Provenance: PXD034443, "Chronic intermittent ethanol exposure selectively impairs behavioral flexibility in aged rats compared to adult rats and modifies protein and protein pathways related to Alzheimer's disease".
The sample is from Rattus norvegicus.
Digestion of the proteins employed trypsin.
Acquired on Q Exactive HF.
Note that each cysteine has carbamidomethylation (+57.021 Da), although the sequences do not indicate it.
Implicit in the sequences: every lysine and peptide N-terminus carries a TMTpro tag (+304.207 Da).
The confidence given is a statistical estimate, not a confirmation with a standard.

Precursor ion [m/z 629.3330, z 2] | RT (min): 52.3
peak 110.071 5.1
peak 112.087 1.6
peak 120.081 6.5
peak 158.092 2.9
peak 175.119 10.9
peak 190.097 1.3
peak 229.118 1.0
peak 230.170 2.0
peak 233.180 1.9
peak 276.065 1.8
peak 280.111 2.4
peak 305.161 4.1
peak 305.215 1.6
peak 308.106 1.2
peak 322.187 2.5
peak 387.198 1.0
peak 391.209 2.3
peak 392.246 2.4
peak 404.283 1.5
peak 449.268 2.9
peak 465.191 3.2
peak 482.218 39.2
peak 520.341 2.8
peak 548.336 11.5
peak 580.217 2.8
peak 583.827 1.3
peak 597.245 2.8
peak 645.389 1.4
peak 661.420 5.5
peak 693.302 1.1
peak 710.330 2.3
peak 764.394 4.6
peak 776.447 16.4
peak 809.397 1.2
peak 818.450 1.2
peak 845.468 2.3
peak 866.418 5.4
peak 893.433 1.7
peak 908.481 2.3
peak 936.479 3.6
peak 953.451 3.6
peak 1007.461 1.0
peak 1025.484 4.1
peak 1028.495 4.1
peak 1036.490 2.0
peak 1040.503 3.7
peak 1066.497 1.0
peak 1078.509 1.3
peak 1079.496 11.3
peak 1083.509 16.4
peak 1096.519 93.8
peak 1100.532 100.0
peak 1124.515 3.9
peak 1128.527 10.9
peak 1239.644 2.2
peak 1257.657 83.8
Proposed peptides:
1. SGVIDCFR (confidence 99%)
Mods: only the fixed ones; Monoisotopic mass: 1256.6508 Da; Cleavages seen: 7 of 7; Protein: Electrogenic aspartate/glutamate antiporter SLC25A12, mitochondrial (Slc25a12, F1LX07); Cleavage: one end was not made by the enzyme; Residues the ladder does not order: none
Labelled peaks: 112.087 is immonium R-NH3 | 120.081 is immonium F | 158.092 is y1-NH3 | 175.119 is y1 | 305.161 is y2-NH3 | 305.215 is intact tag | 322.187 is y2 | 392.246 is b1 | 449.268 is b2 | 465.191 is y3-NH3 | 482.218 is y3 | 520.341 is a3 | 548.336 is b3 | 580.217 is y4-NH3 | 597.245 is y4 | 661.420 is b4 | 693.302 is y5-NH3 | 710.330 is y5 | 776.447 is b5 | 809.397 is y6 | 866.418 is y7 | 908.481 is a6 | 936.479 is b6 | 1257.657 is precursor